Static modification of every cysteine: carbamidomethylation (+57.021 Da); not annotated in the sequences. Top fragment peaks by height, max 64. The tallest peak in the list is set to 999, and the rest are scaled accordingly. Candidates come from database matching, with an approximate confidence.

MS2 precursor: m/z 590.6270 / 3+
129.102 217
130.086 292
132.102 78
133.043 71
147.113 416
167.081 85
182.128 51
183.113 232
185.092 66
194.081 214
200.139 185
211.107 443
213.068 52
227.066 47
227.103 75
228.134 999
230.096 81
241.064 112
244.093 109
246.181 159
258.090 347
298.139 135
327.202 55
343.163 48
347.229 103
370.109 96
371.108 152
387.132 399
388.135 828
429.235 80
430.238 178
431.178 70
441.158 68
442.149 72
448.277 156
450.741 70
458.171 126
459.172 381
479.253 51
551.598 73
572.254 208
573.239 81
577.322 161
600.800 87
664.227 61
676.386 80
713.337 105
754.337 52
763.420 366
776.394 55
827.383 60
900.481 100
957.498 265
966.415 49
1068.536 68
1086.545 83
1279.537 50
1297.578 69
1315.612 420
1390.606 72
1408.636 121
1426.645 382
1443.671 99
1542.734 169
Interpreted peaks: 129.10 (y1-H2O), 130.09 (y1-NH3), 147.11 (y1), 200.14 (a2), 211.11 (b2-NH3), 228.13 (b2), 244.09 (int QD), 246.18 (y2), 327.20 (b3), 343.16 (int VQD), 347.23 (y3), 448.28 (y4), 450.74 (y8^2), 479.25 (y9^2), 577.32 (y5), 600.80 (y11^2), 676.39 (y6), 713.34 (y13-H2O^2), 754.34 (b14-NH3^2), 763.42 (y7), 827.38 (y15-NH3^2), 900.48 (y8), 957.50 (y9), 1068.54 (y10-H2O), 1086.55 (y10), 1315.61 (y12), 1426.65 (y13-NH3), 1443.67 (y13), 1542.73 (y14)
Best hit: VQVQDNEGHSVETTVK [very strong, 99%]
Molecular formula: C73H120N22O29; Cleavages seen: 14 of 15; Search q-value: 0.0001; Taxon: Rattus norvegicus; Observed mass: 1768.859 Da

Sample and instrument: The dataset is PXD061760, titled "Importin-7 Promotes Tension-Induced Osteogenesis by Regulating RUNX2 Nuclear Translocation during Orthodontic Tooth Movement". The biological material was derived from Rattus norvegicus. Peptides were generated by digestion with trypsin. Instrument = Q Exactive. Multiply charged fragments may be listed at their singly charged m/z, since the data were charge-deconvoluted.